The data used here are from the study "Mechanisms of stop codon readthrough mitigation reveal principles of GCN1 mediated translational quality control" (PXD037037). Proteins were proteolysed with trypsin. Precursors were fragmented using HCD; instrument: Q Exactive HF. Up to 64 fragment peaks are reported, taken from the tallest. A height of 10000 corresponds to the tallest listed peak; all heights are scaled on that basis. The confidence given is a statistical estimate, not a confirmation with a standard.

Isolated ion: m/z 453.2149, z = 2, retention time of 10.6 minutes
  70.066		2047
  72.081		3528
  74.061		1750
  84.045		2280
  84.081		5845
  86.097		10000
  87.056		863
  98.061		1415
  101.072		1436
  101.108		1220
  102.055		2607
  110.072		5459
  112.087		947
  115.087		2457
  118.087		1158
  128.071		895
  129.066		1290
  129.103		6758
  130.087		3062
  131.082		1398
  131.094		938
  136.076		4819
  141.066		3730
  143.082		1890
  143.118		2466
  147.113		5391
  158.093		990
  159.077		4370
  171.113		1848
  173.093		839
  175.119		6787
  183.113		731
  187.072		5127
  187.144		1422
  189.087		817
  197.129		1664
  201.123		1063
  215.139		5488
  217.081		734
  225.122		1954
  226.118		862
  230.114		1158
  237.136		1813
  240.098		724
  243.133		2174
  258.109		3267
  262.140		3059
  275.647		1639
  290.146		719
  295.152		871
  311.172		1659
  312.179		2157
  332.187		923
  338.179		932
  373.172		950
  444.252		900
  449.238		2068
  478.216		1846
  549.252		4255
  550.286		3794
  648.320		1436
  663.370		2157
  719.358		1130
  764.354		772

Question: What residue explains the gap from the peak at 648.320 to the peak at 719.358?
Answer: That is a gap of 71.038, so it matches alanine (A) (residue mass 71.037).

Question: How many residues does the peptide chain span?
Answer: Its length is 9 residues.

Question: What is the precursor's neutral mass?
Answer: Neutral mass: 904.415 Da; formula: (m/z − 1.00728) × 2.

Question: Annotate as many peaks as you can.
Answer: 147.113 y1 +K, 262.140 y2 +D, 478.216 y4 +SE, 549.252 y5 +A, 648.320 y6 +V, 719.358 y7 +A, 187.072 b2 +AD, 258.109 b3 +A, 129.103 y1-H2O, 130.087 y1-NH3, 373.172 y3-H2O, 240.098 b3-H2O, 159.077 a2, 230.114 a3, 72.081 immonium V, 84.045 immonium E-H2O, 84.081 immonium K-NH3, 101.108 immonium K, 102.055 immonium E

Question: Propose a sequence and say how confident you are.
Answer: ADAVASEDK - almost certain

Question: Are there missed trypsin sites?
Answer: No missed sites.

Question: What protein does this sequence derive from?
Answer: HoloCentric chromosome binding Protein (hcp-1, O76447, Caenorhabditis elegans), residues 739 to 747.